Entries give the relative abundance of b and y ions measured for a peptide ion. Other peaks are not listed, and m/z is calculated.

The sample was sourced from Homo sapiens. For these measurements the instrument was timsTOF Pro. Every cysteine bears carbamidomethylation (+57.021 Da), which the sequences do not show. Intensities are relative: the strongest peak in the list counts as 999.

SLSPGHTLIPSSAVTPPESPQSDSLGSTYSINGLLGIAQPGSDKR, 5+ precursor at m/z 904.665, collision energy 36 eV
793.4203 / 999 b(8), 659.3471 / 790 y(6), 906.5043 / 680 b(9), 1028.5483 / 555 y(10), 858.4428 / 533 y(8)
1177.6212 / 483 b(12), 886.4649 / 456 b(18)²⁺, 1282.6511 / 390 y(25)²⁺, 978.5073 / 346 b(20)²⁺, 579.2885 / 154 b(6)
1090.5891 / 66 b(11)

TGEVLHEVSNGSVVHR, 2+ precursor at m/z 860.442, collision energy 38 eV
500.2715 / 999 b(5), 637.3304 / 970 b(6), 387.1874 / 931 b(4), 855.4431 / 766 y(8), 954.5115 / 737 y(9)
1220.6130 / 601 y(11), 865.4414 / 417 b(8), 1123.5378 / 369 b(11), 768.4111 / 252 y(7), 1333.6971 / 242 y(12)
1083.5542 / 87 y(10)

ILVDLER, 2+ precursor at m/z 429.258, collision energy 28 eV
304.1616 / 999 y(2), 631.3409 / 999 y(5), 744.4250 / 571 y(6), 532.2725 / 534 y(4), 441.2708 / 433 b(4)

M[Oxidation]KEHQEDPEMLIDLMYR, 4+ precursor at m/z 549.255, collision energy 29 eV
469.2228 / 999 y(3), 570.7349 / 771 b(9)²⁺, 457.6873 / 723 b(7)²⁺, 697.3338 / 714 y(5), 698.3360 / 390 y(11)²⁺
810.4178 / 371 y(6)

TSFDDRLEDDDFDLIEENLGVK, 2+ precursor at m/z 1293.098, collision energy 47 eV
659.3723 / 999 y(6), 416.2867 / 669 y(4), 788.4149 / 660 y(7), 1079.4640 / 550 b(9), 1194.4910 / 412 b(10)
303.2027 / 312 y(3)

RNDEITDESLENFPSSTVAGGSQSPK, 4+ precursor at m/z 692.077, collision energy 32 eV
896.9392 / 999 y(18)²⁺, 422.6934 / 844 b(7)²⁺, 587.2728 / 844 b(10)²⁺, 732.3599 / 813 y(15)²⁺, 796.8812 / 782 y(16)²⁺
487.2147 / 743 b(8)²⁺, 917.9081 / 713 b(16)²⁺, 844.3795 / 573 b(7), 386.1783 / 496 b(3), 1105.5483 / 349 y(12)
1302.5808 / 232 b(11)